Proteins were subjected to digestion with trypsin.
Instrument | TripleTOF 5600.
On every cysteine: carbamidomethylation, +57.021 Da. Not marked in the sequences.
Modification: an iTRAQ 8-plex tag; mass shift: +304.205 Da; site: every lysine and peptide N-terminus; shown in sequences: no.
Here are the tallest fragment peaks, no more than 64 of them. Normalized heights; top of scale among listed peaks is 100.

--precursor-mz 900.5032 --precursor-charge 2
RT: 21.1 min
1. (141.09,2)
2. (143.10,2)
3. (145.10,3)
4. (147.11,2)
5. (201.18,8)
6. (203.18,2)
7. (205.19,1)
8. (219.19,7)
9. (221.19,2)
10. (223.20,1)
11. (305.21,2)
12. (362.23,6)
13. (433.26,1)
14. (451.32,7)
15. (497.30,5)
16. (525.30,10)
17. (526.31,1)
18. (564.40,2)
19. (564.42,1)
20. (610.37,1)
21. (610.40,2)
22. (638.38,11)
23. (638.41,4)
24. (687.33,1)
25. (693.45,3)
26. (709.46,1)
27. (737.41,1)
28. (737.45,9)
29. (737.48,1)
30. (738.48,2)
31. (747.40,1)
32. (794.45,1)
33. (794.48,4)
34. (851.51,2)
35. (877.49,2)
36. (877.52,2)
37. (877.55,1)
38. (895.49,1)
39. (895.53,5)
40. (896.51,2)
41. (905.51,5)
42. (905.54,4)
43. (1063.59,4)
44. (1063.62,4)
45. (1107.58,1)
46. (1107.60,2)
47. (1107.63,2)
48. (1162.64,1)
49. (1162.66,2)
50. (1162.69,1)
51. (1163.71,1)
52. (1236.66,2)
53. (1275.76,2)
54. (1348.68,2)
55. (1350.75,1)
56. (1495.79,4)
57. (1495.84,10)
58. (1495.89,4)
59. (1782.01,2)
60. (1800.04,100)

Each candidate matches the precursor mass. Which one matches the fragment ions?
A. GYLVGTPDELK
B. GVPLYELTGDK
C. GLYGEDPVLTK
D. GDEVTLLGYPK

A fits best. Ion types: b and y; matched: 15 for A, 2 for B, 4 for C and 2 for D.

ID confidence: 0.99
What each peak is:
305.21: intact tag
362.23: b1
451.32: y1
497.30: a2
525.30: b2
564.40: y2
610.40: a3
638.38: b3
693.45: y3
709.46: a4
737.45: b4
794.48: b5
877.52: b6-H2O
895.53: b6
905.51: y5
1063.59: y7
1107.60: b8
1162.66: y8
1236.66: b9
1275.76: y9
1800.04: p